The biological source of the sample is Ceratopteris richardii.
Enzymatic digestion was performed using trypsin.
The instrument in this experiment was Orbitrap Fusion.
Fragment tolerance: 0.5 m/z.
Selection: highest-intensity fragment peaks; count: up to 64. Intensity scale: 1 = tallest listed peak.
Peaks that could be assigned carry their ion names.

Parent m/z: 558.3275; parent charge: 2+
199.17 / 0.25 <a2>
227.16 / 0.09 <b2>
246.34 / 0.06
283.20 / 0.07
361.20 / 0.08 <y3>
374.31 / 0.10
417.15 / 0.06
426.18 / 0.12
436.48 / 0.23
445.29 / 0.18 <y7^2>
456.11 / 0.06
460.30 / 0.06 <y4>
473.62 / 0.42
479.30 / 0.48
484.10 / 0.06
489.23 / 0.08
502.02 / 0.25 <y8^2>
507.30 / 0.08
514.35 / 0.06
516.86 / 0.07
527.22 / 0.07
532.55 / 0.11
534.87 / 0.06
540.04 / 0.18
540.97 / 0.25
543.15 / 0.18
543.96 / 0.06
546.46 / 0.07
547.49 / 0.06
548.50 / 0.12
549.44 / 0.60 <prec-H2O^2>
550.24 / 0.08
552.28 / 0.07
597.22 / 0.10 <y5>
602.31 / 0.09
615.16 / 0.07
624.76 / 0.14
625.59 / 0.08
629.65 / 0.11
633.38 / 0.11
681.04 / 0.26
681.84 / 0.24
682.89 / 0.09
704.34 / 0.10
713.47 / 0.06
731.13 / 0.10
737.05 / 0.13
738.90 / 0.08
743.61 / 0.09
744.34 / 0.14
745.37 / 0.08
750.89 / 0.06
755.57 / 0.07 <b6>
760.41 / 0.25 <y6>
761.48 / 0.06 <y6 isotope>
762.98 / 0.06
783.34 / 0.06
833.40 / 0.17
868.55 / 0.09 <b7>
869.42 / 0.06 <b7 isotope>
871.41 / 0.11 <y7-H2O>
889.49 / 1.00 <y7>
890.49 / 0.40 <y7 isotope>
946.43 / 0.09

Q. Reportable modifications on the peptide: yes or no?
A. No modification to report.

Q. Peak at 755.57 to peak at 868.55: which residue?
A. The match is leucine or isoleucine (L/I): gap 112.98, residue mass 113.08.

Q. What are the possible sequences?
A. LIEYHVLTK (0.99)

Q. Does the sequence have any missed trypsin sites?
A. There are none.

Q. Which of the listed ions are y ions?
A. y3, y4, y5, y6, y7 and y8.